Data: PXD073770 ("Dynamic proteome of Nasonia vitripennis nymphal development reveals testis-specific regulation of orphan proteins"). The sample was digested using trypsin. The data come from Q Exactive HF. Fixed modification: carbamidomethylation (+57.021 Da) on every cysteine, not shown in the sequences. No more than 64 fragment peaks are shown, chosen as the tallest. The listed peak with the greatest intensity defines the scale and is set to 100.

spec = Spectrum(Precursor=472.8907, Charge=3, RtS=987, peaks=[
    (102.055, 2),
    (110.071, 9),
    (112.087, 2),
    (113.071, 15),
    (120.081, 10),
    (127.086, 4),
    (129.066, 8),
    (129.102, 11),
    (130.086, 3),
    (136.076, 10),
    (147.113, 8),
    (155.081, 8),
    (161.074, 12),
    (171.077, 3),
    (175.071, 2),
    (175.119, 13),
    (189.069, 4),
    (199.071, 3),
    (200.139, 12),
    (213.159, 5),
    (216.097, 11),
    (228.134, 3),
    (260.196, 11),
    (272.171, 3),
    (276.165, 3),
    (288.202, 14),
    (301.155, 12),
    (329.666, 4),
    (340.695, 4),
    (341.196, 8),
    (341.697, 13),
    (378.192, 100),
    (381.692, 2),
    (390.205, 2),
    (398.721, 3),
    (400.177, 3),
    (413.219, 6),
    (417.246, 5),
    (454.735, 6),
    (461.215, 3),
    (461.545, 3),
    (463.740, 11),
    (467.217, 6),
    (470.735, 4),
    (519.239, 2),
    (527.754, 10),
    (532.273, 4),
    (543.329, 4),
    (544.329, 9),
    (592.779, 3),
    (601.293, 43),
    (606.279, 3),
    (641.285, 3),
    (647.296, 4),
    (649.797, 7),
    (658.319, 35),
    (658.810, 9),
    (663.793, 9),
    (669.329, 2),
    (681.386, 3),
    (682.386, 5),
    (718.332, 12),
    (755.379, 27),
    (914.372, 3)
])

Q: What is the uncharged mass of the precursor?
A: Neutral mass = 3 × (m/z − 1.00728) = 1415.650 Da.

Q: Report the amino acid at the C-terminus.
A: R (arginine).

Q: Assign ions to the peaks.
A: 175.12 = y1 +R, 288.20 = y2 +I, 417.25 = y3 +E, 532.27 = y4 +D, 669.33 = y5 +H, 413.22 = y6^2+ +R, 470.74 = y7^2+ +D, 527.75 = y8^2+ +N, 601.29 = y9^2+ +F, 658.32 = y10^2+ +N, 216.10 = b2 +TN, 519.24 = y8-NH3^2+, 592.78 = y9-NH3^2+, 649.80 = y10-NH3^2+, 199.07 = b2-NH3, 467.22 = precursor-NH3^3+, 102.06 = immonium E, 110.07 = immonium H, 112.09 = immonium R-NH3, 120.08 = immonium F

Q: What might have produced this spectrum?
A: {"TNFNDRHDEIR": "firm"}

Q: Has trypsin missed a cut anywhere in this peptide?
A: Missed after R6; count 1.

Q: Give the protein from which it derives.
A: 60S ribosomal protein L7a (A0A7M6UVP5), residues 226 to 236.

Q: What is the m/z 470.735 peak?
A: The annotation at m/z 470.735 is y7^2+, which stands for the last 7 residues (DRHDEIR), charge 2+.

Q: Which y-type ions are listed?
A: y1, y2, y3, y4, y5, y6, y7, y8, y9 and y10.